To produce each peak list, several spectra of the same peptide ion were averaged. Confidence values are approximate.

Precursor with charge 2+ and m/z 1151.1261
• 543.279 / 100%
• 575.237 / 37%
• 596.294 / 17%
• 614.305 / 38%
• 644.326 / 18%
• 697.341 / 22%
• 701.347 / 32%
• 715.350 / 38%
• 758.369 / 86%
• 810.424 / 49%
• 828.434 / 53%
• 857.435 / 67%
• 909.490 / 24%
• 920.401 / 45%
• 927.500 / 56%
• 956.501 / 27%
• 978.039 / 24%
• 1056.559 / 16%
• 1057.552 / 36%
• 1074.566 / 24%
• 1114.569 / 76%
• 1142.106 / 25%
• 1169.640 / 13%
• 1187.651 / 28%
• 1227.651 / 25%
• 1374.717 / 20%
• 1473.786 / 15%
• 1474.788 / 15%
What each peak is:
* 644.326 = y_6
* 701.347 = y_7 +G
* 758.369 = y_8 +G
* 857.435 = y_9 +V
* 956.501 = y_10 +V
* 1057.552 = y_11 +T
* 1114.569 = y_12 +G
* 1227.651 = y_13 +L
* 1374.717 = y_14 +F
* 1473.786 = y_15 +V
* 978.039 = y_20++
* 614.305 = b_7
* 715.350 = b_8 +T
* 828.434 = b_9 +I
* 927.500 = b_10 +V
* 1074.566 = b_11 +F
* 1187.651 = b_12 +L
* 596.294 = b_7-H2O
* 697.341 = b_8-H2O
* 810.424 = b_9-H2O
* 909.490 = b_10-H2O
* 1056.559 = b_11-H2O
* 1169.640 = b_12-H2O
* 1142.106 = precursor-H2O++
* 1474.788 = y_15 13C
Peptide matches:
  TSASPVATIVFLGTVVGGTPSSPR	99%
Mods: none
Formula: C102H169N27O33
Backbone bonds with an ion: 13 of 23
Residues the ladder does not order: T1-S4, P5-A7, T19-R24

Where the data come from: Organism(s): Zea mays. Frag. method: CID.